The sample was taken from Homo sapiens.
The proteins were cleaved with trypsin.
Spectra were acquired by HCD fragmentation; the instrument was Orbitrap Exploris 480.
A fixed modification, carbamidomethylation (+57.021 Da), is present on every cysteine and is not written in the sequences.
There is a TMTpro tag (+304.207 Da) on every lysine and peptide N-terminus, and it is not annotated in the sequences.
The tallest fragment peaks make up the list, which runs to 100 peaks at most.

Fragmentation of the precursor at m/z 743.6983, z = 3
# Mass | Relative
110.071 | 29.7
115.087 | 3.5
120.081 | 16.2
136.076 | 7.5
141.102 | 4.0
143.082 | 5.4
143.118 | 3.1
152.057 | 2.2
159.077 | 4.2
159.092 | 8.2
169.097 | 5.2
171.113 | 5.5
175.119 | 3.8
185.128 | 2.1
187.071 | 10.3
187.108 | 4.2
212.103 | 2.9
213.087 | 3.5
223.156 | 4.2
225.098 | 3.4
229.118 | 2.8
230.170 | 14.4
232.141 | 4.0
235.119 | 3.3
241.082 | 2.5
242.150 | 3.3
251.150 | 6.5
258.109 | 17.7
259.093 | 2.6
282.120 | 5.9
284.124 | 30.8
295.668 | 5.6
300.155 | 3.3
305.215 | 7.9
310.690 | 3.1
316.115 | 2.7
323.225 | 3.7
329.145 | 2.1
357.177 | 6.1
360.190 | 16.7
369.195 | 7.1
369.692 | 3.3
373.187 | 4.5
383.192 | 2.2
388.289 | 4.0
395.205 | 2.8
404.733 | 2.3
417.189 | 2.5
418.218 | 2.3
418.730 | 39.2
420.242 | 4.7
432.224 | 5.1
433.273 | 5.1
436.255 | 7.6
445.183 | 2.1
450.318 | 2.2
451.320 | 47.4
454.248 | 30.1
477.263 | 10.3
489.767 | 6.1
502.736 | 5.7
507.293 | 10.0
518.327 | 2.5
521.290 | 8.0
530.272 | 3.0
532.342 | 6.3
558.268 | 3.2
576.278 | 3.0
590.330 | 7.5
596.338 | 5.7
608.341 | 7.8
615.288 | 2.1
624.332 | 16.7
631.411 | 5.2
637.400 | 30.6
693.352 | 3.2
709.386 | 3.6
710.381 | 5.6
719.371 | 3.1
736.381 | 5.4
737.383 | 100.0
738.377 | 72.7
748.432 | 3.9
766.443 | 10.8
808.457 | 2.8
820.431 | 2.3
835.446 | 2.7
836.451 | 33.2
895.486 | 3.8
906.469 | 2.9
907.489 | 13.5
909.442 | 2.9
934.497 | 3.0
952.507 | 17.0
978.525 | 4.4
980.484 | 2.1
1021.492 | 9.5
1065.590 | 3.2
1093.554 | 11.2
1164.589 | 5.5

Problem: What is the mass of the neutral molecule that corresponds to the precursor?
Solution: 2228.073 Da, i.e. (m/z − 1.00728) × 3.

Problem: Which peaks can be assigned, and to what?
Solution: 432.224 y3 +HLY, 576.278 y5 +GS, 909.442 y8 +GLY, 980.484 y9 +A, 420.242 b1 +D, 477.263 b2 +G, 624.332 b3 +F, 738.377 b4 +N, 906.469 b6 +PA, 1021.492 b7 +D, 558.268 y5-H2O, 596.338 a3, 710.381 a4, 242.150 internal-AGL, 258.109 internal-EAG, 282.120 internal-GSH, 284.124 internal-PAD, 300.155 internal-VEA, 357.177 internal-VEAG, 383.192 internal-PADV, 395.205 internal-GSHL, 445.183 internal-YGSH, 110.071 H immonium, 120.081 F immonium, 136.076 Y immonium, 305.215 tag ion

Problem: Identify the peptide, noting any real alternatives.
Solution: DGFNPADVEAGLYGSHLY 99%

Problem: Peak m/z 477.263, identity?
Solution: At m/z 477.263: b2, corresponding to the first 2 residues (DG), charge 1+.